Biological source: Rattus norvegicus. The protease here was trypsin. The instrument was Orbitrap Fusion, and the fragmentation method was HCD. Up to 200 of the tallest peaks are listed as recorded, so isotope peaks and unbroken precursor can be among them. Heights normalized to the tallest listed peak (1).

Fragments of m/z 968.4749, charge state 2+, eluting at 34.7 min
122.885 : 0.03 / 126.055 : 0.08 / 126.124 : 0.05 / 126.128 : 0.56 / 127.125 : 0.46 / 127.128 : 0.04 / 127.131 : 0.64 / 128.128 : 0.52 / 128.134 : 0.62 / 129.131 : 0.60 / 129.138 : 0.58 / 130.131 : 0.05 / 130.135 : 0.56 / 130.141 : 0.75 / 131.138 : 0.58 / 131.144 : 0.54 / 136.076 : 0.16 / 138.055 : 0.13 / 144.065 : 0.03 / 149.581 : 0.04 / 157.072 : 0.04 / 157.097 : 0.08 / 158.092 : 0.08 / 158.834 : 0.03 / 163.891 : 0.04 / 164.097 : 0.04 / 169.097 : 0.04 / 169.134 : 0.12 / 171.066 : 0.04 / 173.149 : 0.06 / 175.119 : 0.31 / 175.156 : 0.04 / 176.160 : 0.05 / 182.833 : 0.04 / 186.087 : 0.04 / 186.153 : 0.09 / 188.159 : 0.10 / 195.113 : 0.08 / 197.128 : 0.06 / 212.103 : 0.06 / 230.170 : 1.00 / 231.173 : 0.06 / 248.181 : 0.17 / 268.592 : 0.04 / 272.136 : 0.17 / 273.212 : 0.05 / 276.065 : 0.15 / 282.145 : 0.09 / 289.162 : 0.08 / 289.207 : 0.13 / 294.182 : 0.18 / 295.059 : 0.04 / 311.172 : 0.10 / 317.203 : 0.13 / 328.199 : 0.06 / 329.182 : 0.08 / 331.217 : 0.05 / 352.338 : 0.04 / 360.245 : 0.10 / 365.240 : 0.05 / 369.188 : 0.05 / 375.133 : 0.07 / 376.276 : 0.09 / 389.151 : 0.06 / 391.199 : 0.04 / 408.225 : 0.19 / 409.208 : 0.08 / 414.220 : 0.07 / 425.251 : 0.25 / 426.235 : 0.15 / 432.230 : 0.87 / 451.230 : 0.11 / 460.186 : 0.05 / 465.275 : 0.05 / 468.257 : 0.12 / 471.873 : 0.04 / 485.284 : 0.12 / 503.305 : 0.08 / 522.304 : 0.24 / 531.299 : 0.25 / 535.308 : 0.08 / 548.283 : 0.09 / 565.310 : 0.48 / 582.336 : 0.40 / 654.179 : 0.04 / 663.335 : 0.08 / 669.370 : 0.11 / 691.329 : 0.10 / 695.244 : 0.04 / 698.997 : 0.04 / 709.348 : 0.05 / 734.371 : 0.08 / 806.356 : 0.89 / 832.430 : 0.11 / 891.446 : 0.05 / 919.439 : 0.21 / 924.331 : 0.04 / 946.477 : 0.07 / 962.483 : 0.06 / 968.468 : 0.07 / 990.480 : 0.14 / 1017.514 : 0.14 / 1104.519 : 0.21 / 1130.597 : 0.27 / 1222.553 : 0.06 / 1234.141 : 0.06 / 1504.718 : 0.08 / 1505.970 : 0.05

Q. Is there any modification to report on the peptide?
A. Yes: a TMT 6/10/11-plex tag on the N-terminus and carbamidomethylation on C4.

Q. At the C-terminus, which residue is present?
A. Arginine [R].

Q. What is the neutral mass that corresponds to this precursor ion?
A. Subtract 1.00728 from the m/z and multiply the result by 2: 1934.935 Da.

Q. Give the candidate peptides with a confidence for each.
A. [+229.1629]-SDVC[+57.0215]DLANYSPPVNR (prob. 99%)

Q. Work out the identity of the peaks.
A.
y1+ 175.119
y2+ 289.162
y4+ 485.284
y5+ 582.336
y6+ 669.370
y7+ 832.430
y8+ 946.477
y9+ 1017.514
y10+ 1130.597
y13+ 1504.718
b1+ 317.203
b2+ 432.230
b3+ 531.299
b4+ 691.329
b5+ 806.356
b6+ 919.439
b7+ 990.480
b8+ 1104.519
y1-NH3+ 158.092
y2-NH3+ 272.136
y4-NH3+ 468.257
y5-NH3+ 565.310
b2-H2O+ 414.220
a1+ 289.207
a3+ 503.305
a4+ 663.335
a6+ 891.446
a7+ 962.483
internal PV-CO 169.134
internal AN 186.087
internal PP 195.113
internal PV 197.128
internal C[+57.0215]D 276.065
internal SPP 282.145
internal PPV 294.182
internal PVN 311.172
internal DVC[+57.0215] 375.133
internal C[+57.0215]DL 389.151
internal PPVN 408.225
internal C[+57.0215]DLA 460.186
immonium Y 136.076
cleaved tag 230.170
reporter 126.124
reporter 126.128
reporter 127.125
reporter 127.128
reporter 127.131
reporter 128.128
reporter 128.134
reporter 129.131
reporter 129.138
reporter 130.131
reporter 130.135
reporter 130.141
reporter 131.138
reporter 131.144
cleaved tag isotope 231.173

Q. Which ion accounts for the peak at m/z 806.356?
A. m/z 806.356, ion b5+, the first 5 residues (SDVCD), charge 1+.

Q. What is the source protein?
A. AMSH-like protease (Stambpl1, M0RA63), residues 246 to 260.